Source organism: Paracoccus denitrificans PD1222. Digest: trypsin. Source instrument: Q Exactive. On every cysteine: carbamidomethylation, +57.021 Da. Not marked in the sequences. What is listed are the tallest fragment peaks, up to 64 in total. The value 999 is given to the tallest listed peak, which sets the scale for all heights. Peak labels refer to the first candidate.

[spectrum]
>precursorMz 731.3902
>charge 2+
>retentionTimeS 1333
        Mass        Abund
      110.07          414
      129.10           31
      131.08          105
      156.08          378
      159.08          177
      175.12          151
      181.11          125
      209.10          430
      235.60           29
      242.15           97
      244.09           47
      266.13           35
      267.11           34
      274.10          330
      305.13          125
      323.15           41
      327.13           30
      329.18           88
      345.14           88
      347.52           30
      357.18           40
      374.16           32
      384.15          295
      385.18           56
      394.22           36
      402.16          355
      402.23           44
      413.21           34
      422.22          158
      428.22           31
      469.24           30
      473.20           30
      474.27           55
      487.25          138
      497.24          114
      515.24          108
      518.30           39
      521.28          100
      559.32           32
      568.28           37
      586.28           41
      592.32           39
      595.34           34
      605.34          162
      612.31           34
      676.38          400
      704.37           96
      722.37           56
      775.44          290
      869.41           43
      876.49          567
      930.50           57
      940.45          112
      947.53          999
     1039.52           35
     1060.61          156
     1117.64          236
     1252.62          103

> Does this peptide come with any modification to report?
No reportable modification.

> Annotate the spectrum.
175.12 y1
518.30 y4
605.34 y5
676.38 y6
775.44 y7
876.49 y8
947.53 y9
474.27 y9++
1060.61 y10
1117.64 y11
559.32 y11++
159.08 b2
274.10 b3
345.14 b4
402.16 b5
515.24 b6
586.28 b7
930.50 y9-NH3
327.13 b4-H2O
384.15 b5-H2O
497.24 b6-H2O
568.28 b7-H2O
131.08 a2
374.16 a5
487.25 a6
242.15 internal AGI
244.09 internal DAG
357.18 internal DAGI

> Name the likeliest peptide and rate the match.
SADAGIATVASTNKR
Confidence: confident, 99%
Alternative assignments: none close

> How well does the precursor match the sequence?
The mass error is +5.1 ppm, as the calculated m/z is 731.3864.

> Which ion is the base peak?
It is y9 at m/z 947.53: the last 9 residues (ATVASTNKR), charge 1+.

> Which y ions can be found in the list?
y1, y4, y5, y6, y7, y8, y9, y10 and y11.

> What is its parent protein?
Serine-type D-Ala-D-Ala carboxypeptidase (Pden_1757, A1B2W0), residues 204 to 218.